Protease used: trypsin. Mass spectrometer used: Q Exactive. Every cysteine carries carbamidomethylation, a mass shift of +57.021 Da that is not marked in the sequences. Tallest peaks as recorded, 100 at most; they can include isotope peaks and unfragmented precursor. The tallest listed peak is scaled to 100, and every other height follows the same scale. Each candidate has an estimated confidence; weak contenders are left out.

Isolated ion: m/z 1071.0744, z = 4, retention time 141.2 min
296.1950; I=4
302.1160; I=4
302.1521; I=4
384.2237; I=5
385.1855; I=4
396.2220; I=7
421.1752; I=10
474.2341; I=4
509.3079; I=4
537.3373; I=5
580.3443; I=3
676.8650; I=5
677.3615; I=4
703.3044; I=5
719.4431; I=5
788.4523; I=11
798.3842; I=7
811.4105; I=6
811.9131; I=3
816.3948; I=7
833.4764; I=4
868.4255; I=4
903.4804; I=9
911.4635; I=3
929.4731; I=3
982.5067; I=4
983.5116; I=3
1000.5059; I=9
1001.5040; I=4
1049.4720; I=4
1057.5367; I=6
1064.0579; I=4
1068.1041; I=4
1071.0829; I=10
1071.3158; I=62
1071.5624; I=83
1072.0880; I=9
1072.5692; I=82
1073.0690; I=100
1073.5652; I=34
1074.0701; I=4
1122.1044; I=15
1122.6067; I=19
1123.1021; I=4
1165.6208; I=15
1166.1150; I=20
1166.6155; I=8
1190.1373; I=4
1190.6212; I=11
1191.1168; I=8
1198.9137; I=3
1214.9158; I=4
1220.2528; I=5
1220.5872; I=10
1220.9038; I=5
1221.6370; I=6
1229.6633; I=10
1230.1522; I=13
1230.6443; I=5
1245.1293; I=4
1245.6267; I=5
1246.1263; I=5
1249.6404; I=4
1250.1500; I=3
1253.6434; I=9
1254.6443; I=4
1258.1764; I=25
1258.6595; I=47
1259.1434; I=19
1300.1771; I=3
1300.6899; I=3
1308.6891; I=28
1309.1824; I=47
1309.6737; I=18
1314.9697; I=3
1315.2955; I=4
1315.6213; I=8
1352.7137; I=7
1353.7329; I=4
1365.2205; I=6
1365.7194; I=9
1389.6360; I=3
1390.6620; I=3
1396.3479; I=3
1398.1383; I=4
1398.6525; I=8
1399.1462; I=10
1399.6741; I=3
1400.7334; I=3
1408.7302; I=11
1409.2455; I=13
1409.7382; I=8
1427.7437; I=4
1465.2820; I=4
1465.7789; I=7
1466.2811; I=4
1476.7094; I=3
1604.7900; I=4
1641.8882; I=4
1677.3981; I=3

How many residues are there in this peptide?
Residues: 40.

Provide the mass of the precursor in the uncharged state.
Computed: 4280.268 Da. Method: (m/z − 1.00728) × 4.

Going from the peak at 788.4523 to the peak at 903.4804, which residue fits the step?
The two peaks differ by 115.0281; this matches aspartate (D), residue mass 115.0269.

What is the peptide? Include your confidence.
STMTPNAILAGPVVLSITGQSVPVVLNPYFVPDDTWGIRR
Assignment confidence: 0.99

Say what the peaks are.
296.1950 PVV internal; 302.1160 b3-H2O; 396.2220 PNAI internal; 421.1752 b4; 509.3079 PNAIL internal; 580.3443 PNAILA internal; 703.3044 b7; 788.4523 y6; 798.3842 b8-H2O; 811.4105 y13^2+; 811.9131 y13^2+ isotope; 816.3948 b8; 868.4255 y14^2+; 903.4804 y7; 911.4635 b9-H2O; 929.4731 b9; 982.5067 b10-H2O; 983.5116 b10-H2O isotope; 1000.5059 b10; 1001.5040 b10 isotope; 1057.5367 b11; 1064.0579 y18-NH3^2+; 1122.1044 y19^2+; 1122.6067 y19^2+ isotope; 1123.1021 y19^2+ 2nd isotope; 1165.6208 y20^2+; 1166.1150 y20^2+ isotope; 1166.6155 y20^2+ 2nd isotope; 1229.6633 y21^2+; 1249.6404 y22-NH3^2+; 1250.1500 y22-NH3^2+ isotope; 1253.6434 b13; 1254.6443 b13 isotope; 1258.1764 y22^2+; 1300.1771 y23-NH3^2+; 1300.6899 y23-NH3^2+ isotope; 1308.6891 y23^2+; 1309.1824 y23^2+ isotope; 1309.6737 y23^2+ 2nd isotope; 1352.7137 b14; 1365.2205 y24^2+; 1365.7194 y24^2+ isotope; 1408.7302 y25^2+; 1465.2820 y26^2+; 1465.7789 y26^2+ isotope; 1466.2811 y26^2+ 2nd isotope; 1604.7900 y13-NH3

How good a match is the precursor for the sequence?
We calculate m/z 1071.0740, so the error is +0.4 ppm.